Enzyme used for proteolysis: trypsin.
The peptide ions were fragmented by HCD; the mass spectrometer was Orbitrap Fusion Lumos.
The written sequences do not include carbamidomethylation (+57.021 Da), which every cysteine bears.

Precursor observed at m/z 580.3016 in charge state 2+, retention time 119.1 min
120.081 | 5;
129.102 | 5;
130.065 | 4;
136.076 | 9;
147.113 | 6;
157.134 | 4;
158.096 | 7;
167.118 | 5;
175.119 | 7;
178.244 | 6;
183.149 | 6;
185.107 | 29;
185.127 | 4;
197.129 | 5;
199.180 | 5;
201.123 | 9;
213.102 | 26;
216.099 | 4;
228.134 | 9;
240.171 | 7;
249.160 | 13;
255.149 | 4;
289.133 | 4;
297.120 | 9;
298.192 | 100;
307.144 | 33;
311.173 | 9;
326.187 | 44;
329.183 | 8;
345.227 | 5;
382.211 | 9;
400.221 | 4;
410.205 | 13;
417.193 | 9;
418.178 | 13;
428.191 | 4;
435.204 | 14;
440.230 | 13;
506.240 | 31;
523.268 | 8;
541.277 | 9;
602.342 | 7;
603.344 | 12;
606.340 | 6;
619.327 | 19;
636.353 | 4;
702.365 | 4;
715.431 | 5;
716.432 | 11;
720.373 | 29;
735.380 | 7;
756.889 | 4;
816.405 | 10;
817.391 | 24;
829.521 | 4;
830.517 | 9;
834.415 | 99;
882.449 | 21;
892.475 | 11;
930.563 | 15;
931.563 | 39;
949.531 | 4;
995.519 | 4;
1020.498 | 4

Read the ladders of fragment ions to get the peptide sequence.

The precursor at m/z 580.3016, charge 2+, has a neutral mass of 1158.589 Da.

y ladder (C-terminus first), start = water + proton (19.018):
y1 147.113: +128.095 = K
y2 307.144: +160.031 = C(+57.02)
y3 435.204: +128.060 = Q
y4 506.240: +71.036 = A
y5 619.327: +113.087 = L/I
y6 720.373: +101.046 = T
y7 834.415: +114.042 = N
y8 1020.498: +186.083 = W
Subtract the last y ion from the whole peptide (MH+): 139.10 = L/I with the terminal +26.02

b series, reading in from the N-terminus, initial value a proton (1.007):
b ion 326.187: +325.180 = a gap that this step does not resolve
b ion 440.230: +114.043 = N
b ion 541.277: +101.047 = T

(+26)-LWNTLAQCK matches; calculated mass 1158.586 Da. The masses do not tell L from I, so that choice is not read from the ladders.

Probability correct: 85%
Peak identities:
298.192	a2
834.415	y7
326.187	b2
307.144	y2
506.240	y4
720.373	y6
817.391	y7-17
619.327	y5
435.204	y3
440.230	b3
418.178	y3-17
816.405	y7-18
541.277	b4
417.193	y3-18
311.173	int(NTL-18)
329.183	int(NTL)
523.268	b4-18
147.113	y1
129.102	y1-18
216.099	int(NT)
185.127	int(LA)
157.134	int(LA-28)
636.353	b5-18
400.221	int(NTLA)
702.365	y6-18
289.133	y2-18
1020.498	y8